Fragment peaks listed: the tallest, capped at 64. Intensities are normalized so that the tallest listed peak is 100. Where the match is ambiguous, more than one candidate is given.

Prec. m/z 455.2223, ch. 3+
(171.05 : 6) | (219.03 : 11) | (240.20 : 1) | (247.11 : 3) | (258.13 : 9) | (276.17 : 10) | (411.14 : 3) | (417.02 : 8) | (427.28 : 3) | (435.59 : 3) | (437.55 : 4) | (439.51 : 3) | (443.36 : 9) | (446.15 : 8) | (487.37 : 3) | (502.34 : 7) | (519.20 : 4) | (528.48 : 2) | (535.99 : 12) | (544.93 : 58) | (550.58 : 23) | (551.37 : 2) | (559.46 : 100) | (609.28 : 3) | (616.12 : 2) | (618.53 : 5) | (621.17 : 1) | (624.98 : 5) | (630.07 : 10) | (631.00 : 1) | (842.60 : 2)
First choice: DMNDQLKKDEK (confident)
PTMs: none
Share of listed intensity explained: 77%
Bond coverage: 6 of 10
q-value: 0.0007
Source protein: Ribosome-recycling factor (frr, A6QGF9)
Protein's organism: Staphylococcus aureus
Order taken from the database: N3-K7
Assignments:
* 559.46 = y9^2+
* 544.93 = b9^2+
* 550.58 = y9-18^2+
* 535.99 = b9-18^2+
* 219.03 = a2
* 276.17 = y2
* 258.13 = y2-18
* 417.02 = y10^3+
* 624.98 = y10^2+
* 519.20 = y4
* 247.11 = b2
* 609.28 = b10^2+
* 487.37 = b8^2+

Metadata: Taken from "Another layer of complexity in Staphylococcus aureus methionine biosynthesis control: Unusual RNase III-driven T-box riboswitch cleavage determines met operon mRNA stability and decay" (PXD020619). The sample is from Staphylococcus aureus subsp. aureus str. Newman. Recorded for this sample: strain: Newman; material: cells; medium: chemically defined medium without methionine; treatment: methionine addition after methionine deprivation; dose: 10 mM methionine. Digestion: trypsin. MS2 resolution: low (0.5 m/z tolerance).